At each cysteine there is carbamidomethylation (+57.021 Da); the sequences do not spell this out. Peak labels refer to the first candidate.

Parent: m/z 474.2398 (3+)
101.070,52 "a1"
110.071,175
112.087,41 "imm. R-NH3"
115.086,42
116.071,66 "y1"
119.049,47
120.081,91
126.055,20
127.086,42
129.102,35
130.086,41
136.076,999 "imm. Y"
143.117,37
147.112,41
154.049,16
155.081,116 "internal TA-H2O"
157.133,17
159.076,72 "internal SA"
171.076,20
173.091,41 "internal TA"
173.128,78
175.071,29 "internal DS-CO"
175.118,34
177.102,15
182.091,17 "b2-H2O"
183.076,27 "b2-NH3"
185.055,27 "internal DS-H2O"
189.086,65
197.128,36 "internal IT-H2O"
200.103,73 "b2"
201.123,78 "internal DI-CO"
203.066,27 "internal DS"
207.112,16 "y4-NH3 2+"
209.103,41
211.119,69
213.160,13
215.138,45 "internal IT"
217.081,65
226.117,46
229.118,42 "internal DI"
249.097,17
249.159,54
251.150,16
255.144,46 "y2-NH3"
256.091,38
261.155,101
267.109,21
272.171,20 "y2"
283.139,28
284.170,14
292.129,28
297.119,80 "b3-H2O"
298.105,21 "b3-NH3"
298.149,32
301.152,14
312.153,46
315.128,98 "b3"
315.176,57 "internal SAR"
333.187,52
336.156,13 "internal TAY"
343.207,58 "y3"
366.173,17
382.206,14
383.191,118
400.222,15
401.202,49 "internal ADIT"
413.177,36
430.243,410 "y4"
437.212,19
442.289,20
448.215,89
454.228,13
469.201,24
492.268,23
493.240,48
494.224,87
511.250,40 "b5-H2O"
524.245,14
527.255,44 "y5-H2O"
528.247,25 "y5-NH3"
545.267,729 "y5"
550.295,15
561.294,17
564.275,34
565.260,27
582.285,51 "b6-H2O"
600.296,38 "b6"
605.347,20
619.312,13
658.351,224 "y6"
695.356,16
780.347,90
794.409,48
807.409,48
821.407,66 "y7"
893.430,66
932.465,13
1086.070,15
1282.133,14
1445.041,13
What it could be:
- QADITAYIDSARP, 99%
Precursor error: -1.3 ppm
Backbone bonds with an ion: 9 of 12
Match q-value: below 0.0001
Protein: ABC transporter substrate-binding protein PnrA-like domain-containing protein (HMPREF9195_01189, A0AA87NRV4)
Neutral mass: 1419.698 Da
Probably co-isolated: AVEHLDDLPGALSELSDLHAHK, 5+, precursor 474.24. Ions: 147.112 y1 | 284.170 y2 | 437.212 b4 | 492.268 y4 | 550.295 b5 | 605.347 y5 | 780.347 b7 | 807.409 y7 | 893.430 b8

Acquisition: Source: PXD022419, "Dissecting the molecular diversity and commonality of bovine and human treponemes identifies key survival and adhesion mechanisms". Sample conditions: material: cell pellet. Digestion enzyme: trypsin. Acquired on Q Exactive.